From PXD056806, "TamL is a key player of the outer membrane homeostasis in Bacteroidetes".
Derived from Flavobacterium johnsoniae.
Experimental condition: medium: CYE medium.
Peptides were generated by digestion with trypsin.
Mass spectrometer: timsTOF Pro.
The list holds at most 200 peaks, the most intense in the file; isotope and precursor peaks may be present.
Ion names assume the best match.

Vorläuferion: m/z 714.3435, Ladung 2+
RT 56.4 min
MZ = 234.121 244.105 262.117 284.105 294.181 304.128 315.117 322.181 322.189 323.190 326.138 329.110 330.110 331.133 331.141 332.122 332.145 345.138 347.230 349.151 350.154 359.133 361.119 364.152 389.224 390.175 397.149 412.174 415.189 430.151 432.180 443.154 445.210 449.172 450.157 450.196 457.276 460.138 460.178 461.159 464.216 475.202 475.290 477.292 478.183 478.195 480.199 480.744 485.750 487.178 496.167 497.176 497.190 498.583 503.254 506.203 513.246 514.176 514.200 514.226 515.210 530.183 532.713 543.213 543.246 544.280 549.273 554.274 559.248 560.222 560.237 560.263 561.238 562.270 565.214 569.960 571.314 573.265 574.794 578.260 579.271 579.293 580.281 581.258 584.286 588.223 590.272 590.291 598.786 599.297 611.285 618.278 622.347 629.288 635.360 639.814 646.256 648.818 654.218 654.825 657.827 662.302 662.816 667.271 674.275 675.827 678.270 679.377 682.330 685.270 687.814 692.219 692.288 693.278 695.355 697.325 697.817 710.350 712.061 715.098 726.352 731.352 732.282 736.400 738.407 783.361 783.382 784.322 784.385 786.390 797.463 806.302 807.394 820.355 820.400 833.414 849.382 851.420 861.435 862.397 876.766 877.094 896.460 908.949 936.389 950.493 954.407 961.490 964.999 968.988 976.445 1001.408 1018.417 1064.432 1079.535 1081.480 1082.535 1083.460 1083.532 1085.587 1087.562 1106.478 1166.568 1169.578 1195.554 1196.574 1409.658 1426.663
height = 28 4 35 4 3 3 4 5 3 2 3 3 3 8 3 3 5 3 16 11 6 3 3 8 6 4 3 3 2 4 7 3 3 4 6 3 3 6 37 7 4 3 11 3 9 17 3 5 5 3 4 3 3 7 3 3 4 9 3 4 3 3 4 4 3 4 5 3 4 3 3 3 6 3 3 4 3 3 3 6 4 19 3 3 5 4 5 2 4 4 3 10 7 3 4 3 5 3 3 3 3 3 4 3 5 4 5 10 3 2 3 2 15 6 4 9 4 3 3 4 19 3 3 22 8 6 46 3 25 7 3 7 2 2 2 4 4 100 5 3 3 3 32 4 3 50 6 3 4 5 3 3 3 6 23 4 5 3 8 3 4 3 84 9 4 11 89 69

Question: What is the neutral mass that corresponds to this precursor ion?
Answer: The calculation (m/z − 1.00728) × 2 returns 1426.672 Da.

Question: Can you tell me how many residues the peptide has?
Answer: The peptide is 14 residues long.

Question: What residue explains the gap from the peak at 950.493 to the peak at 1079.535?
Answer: The match is glutamate (E): gap 129.042, residue mass 129.043.

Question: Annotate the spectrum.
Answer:
a2 234.12
b2-18 244.11
b2 262.12
b3-18 331.14
b3-17 332.12
y3 347.23
b3 349.15
b3+i 350.15
int(FSE) 364.15
a4 450.20
y5-18 457.28
b4-18 460.18
b4-17 461.16
y5 475.29
b4 478.20
b5-18 559.25
b5-17 560.24
y6 622.35
y13-17(2+) 648.82
b6-18 674.28
y7 679.38
b6 692.29
b7-17 732.28
y8 736.40
y9-18 833.41
y9 851.42
b9-17 936.39
y10 950.49
b11-17 1064.43
y11 1079.54
y12 1166.57

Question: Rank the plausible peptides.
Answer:
#1 NFSEVDGGFGAISK (99%)

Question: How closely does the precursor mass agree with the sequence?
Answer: Error in ppm: -0.3 (calculated m/z 714.3437).

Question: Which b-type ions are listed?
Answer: b2, b3, b4 and b6.